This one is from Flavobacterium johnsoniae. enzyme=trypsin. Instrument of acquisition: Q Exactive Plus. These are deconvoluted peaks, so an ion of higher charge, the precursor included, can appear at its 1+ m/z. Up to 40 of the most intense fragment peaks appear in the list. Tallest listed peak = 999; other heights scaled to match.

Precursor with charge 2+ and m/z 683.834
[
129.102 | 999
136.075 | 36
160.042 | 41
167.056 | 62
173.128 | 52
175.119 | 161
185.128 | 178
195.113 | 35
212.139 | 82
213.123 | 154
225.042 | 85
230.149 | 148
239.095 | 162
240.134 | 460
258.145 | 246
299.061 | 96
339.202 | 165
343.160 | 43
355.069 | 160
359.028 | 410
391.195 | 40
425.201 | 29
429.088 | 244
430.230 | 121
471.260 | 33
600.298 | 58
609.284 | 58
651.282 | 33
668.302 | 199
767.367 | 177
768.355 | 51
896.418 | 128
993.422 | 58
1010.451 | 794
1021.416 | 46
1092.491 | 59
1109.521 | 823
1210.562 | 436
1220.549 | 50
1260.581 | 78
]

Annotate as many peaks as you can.
ion	m/z
y1 +R	175.119
y3 +TD	391.195
y5 +NY	668.302
y6 +V	767.367
y7 +E	896.418
y8 +N	1010.451
y9 +V	1109.521
y10 +T	1210.562
b2 +[Carbamidomethyl]-VT	258.145
b4 +VN	471.260
b5 +E	600.298
y8-NH3	993.422
y9-NH3	1092.491
b2-H2O	240.134
b3-H2O	339.202
a1	129.102
a2	230.149
internal VNE	343.160
Imm-Y	136.075

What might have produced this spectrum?
[Carbamidomethyl]-VTVNEVNYTDR
Assignment confidence: 85%

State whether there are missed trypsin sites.
No, none.

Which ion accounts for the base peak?
The peak at m/z 129.102 belongs to a1, i.e. the first residue (V), charge 1+, minus CO.

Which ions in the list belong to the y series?
y1, y3, y5, y6, y7, y8, y9 and y10.

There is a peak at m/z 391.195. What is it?
The m/z 391.195 peak is y3, meaning the last 3 residues (TDR), charge 1+.